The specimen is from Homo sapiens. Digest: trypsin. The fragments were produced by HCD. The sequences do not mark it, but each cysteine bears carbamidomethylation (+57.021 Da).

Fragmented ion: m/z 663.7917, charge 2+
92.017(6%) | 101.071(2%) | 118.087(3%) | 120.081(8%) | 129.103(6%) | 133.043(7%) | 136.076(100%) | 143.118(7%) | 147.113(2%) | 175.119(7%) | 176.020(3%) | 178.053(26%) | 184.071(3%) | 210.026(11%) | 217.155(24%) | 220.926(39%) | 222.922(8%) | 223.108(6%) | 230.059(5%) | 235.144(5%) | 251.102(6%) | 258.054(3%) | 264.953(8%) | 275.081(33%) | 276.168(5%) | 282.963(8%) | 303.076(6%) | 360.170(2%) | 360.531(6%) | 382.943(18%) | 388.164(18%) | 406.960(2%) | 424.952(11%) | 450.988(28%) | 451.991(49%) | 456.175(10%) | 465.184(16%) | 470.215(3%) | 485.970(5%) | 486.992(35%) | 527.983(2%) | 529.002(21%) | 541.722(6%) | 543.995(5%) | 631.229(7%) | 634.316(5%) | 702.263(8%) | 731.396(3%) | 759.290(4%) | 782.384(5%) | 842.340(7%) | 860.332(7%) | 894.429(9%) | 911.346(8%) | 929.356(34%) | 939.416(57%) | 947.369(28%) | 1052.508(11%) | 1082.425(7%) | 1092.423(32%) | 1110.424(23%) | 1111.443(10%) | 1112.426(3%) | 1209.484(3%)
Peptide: CFDHAAGTSYVV
P(correct): 0.99
Molecular formula: C58H83N15O19S
Monoisotopic mass: 1325.5710 Da
Bonds covered: 7 of 11
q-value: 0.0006
Protein match: Fibronectin (FN1, P02751)
Organism: Homo sapiens
Identified fragments: 118.087 (y1 +V), 217.155 (y2 +V), 631.229 (b5), 702.263 (b6 +A), 759.290 (b7 +G), 860.332 (b8 +T), 947.369 (b9 +S), 1110.424 (b10 +Y), 1209.484 (b11 +V), 842.340 (b8-H2O), 929.356 (b9-H2O), 465.184 (b9-H2O(2+)), 1092.423 (b10-H2O), 133.043 (a1), 120.081 (immonium F), 136.076 (immonium Y)